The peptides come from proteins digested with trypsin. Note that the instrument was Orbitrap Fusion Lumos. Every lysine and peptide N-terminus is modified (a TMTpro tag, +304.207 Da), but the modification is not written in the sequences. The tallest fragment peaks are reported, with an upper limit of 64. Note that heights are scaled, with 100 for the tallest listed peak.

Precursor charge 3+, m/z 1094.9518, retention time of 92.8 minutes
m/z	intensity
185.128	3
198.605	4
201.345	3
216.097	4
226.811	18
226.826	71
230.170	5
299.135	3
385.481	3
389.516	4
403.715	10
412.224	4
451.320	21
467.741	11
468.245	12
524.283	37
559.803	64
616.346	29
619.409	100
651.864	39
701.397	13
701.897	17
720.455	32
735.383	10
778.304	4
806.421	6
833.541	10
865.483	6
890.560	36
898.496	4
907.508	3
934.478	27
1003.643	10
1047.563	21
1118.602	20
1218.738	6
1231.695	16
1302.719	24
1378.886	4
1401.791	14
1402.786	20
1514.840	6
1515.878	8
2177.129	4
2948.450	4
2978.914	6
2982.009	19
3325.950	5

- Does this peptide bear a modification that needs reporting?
  No modifications to list.

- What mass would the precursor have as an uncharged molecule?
  3281.834 Da [(m/z − 1.00728) × 3].

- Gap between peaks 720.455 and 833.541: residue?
  A gap of 113.086 fits leucine or isoleucine (L/I), residue mass 113.084.

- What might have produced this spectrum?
  SLDDAQIALAVINTTYASQIGLTPAK
Estimated confidence: 99%

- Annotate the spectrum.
  619.409 [y3], 890.560 [y6], 720.455 [y4], 934.478 [b6], 1302.719 [b10], 1047.563 [b7], 451.320 [y1], 1118.602 [b8], 1402.786 [b11 13C], 1231.695 [b9], 1401.791 [b11], 1003.643 [y7], 735.383 [b4], 833.541 [y5], 806.421 [b5], 1218.738 [y9], 216.097 [int NT], 185.128 [int IA]